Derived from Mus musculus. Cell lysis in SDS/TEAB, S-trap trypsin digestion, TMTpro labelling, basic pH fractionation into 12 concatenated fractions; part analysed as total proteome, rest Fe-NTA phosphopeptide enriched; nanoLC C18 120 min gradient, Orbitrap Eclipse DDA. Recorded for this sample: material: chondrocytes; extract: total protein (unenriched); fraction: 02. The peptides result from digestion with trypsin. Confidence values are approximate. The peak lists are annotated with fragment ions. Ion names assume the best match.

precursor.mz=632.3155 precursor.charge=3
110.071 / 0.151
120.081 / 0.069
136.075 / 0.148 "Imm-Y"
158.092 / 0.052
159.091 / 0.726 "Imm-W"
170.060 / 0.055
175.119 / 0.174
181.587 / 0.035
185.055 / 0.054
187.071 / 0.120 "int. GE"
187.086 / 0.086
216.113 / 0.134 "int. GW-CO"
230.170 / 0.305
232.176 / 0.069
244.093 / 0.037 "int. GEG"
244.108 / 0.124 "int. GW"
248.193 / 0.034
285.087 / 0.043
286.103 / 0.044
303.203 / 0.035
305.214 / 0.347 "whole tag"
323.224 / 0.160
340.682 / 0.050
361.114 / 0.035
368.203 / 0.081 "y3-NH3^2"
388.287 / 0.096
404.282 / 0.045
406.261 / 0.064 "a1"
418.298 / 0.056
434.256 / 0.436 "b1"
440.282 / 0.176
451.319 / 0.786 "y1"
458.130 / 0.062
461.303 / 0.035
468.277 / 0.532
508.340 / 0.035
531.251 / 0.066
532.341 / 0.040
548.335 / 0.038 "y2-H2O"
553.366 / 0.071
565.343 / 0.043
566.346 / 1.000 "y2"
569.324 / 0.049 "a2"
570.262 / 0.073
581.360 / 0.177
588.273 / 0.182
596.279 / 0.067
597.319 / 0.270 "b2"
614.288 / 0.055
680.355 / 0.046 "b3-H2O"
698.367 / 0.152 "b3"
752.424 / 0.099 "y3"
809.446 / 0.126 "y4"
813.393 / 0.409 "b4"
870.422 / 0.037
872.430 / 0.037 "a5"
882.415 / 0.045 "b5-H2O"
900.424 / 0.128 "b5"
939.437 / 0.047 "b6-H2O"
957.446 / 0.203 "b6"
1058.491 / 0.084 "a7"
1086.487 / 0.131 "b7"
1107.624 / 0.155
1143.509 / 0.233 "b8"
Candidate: [TMTpro]-EYTDSGEGWDK[TMTpro] [near certain]
Precursor error: +0.3 ppm; Backbone bonds with an ion: 10 of 10; Precursor neutral mass: 1893.925 Da; Order not shown by the fragments: none